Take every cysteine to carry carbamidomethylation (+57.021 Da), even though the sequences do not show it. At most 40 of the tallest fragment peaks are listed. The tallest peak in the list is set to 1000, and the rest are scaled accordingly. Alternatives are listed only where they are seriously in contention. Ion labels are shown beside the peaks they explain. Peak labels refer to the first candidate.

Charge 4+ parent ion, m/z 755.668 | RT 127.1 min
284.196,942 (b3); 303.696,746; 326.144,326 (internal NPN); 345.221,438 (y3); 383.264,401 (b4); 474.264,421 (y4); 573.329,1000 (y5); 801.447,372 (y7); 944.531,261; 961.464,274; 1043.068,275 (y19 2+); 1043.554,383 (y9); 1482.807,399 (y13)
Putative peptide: ALVVINPNNPTGALYPKDVLEDIVEVAR
Estimated confidence: 0.90
Modifications: none | Chemical formula: C136H223N35O42 | Intensity explained: 79% | Bond coverage: 9 of 27 | Protein match: alanine transaminase (IGS65_009315, A0AAX1K5F5) | Location: 171-198 | Protein's organism: Streptococcus mutans

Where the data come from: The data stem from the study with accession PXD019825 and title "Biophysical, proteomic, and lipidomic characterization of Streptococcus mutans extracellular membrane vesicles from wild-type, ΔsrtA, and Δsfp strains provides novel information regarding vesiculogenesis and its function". The sample comes from Streptococcus mutans serotype C. The protease here was trypsin. The mass spectrometer was Q Exactive HF.